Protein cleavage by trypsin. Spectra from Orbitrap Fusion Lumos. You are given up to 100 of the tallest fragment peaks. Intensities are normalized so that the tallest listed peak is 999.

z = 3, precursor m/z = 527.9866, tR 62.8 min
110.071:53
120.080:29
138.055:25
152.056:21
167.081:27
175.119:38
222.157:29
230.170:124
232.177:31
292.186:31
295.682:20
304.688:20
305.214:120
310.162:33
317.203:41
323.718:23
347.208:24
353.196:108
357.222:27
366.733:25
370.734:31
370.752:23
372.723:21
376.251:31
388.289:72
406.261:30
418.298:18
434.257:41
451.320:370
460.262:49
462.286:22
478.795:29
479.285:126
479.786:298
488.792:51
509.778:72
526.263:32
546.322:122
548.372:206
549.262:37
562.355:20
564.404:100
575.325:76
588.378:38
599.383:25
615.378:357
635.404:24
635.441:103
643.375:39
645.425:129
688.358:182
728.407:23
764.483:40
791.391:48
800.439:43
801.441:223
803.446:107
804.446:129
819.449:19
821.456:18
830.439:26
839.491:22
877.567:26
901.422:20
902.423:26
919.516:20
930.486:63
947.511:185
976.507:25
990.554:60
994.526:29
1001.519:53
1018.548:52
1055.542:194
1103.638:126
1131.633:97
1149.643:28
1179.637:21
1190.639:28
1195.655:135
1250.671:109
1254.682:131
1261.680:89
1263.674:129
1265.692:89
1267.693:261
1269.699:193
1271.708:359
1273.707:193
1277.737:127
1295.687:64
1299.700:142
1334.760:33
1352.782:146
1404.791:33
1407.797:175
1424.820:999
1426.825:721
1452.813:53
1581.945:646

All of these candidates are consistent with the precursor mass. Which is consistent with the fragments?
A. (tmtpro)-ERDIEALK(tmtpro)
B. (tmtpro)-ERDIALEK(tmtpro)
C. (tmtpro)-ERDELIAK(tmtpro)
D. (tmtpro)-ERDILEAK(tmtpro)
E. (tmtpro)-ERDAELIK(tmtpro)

A, sequence (tmtpro)-ERDIEALK(tmtpro).

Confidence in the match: high
Matched peaks: 1581.945 [p] | 451.320 [y1] | 801.441 [b4-NH3] | 947.511 [b5] | 688.358 [b3-NH3] | 1103.638 [a7] | 305.214 [cleaved tag] | 353.196 [b3²⁺] | 635.441 [y3] | 564.404 [y2] | 1131.633 [b7] | 509.778 [b6²⁺] | 930.486 [b5-NH3] | 990.554 [a6] | 1001.519 [b6-NH3] | 1018.548 [b6] | 434.257 [b1] | 764.483 [y4] | 406.261 [a1] | 877.567 [y5] | 295.682 [b2²⁺] | 919.516 [a5]